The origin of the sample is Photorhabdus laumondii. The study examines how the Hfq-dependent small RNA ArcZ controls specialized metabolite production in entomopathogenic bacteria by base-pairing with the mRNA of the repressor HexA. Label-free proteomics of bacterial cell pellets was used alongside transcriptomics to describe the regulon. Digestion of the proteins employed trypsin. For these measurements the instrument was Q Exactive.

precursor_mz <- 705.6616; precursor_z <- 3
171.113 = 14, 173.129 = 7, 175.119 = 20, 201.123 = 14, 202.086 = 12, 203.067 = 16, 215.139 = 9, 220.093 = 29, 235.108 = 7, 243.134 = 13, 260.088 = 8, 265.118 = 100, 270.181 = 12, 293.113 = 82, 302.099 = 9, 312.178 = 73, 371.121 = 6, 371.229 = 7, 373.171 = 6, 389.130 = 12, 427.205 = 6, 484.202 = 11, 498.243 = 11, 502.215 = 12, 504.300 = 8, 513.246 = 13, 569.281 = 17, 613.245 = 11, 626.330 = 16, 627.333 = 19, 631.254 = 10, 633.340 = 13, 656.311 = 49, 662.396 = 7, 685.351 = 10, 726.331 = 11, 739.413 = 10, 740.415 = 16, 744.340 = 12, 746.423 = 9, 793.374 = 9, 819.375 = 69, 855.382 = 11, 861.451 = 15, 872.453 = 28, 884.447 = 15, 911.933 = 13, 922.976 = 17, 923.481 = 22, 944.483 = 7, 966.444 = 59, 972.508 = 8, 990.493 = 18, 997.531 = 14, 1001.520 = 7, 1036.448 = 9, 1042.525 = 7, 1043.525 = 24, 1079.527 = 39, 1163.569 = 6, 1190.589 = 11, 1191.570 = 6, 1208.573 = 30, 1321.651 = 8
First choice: YELSGDELELFYSAADHR
How sure: 0.99
Elemental formula: C94H135N23O33 | Theoretical neutral mass: 2113.9593 Da | Precursor mass error: +1.8 ppm | Matched intensity: 56% | Backbone bonds with an ion: 12 of 17 | From protein: Hemolysin expression modulator Hha (hha, A0A6L9JSC8) | Residues: 28-45 | Taxon: Photorhabdus laumondii | Precursor neutral mass: 2113.963 Da | Order not shown by the fragments: Y1-E2, L3-E7
Marked peaks: 173.129 -> int LS-CO | 175.119 -> y1 | 201.123 -> int LS | 215.139 -> int EL-CO | 243.134 -> int EL | 260.088 -> int SGD | 265.118 -> a2 | 293.113 -> b2 | 302.099 -> int GDE | 312.178 -> y2 | 373.171 -> int LSGD | 389.130 -> int SGDE | 427.205 -> y3 | 498.243 -> y4 | 569.281 -> y5 | 656.311 -> y6 | 819.375 -> y7 | 911.933 -> y16++ | 966.444 -> y8 | 1036.448 -> b9 | 1079.527 -> y9 | 1208.573 -> y10 | 1321.651 -> y11
Likely co-fragmented peptide: LNELREELKEDLEVVMR [z=3] - 504.300 -> y4 | 633.340 -> y5 | 746.423 -> y6 | 861.451 -> y7 | 884.447 -> b7 | 990.493 -> y8 | 997.531 -> b8